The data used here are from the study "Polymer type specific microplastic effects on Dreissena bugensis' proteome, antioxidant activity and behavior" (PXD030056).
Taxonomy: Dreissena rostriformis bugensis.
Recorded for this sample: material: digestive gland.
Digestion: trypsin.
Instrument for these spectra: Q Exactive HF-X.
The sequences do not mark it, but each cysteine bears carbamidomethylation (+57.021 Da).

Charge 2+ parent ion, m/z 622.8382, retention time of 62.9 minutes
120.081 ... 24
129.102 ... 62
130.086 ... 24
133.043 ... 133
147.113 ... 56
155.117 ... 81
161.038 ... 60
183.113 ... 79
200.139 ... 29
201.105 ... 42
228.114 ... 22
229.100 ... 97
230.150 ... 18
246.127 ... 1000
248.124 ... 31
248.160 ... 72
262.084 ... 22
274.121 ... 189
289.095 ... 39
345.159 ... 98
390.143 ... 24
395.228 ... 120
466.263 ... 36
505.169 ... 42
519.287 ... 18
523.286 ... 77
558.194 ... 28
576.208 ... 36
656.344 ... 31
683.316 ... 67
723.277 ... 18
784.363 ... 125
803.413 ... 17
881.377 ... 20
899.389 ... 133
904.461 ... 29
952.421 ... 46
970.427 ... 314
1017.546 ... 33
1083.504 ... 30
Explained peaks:
519.287 y5
656.344 y6 +H
803.413 y7 +F
904.461 y8 +T
1017.546 y9 +L
200.139 a2
120.081 immonium F
First choice: QVLTFHVTSGR, fairly high
PTMs: none; Formula: C55H89N17O16; Precursor error: -4.4 ppm; Share of listed intensity explained: 5%; Cleavages seen: 5 of 10; From protein: FAS1 domain-containing protein (DPMN_016405, A0A9D4S6E5)
Looks chimeric with: CLADTCGAFTK, charge 2, m/z 622.27; its peaks: y1 147.113, y2 248.160, b2 274.121, b3 345.159, y3 395.228, y4 466.263, y5 523.286, y6 683.316, y7 784.363, y8 899.389, y9 970.427, y10 1083.504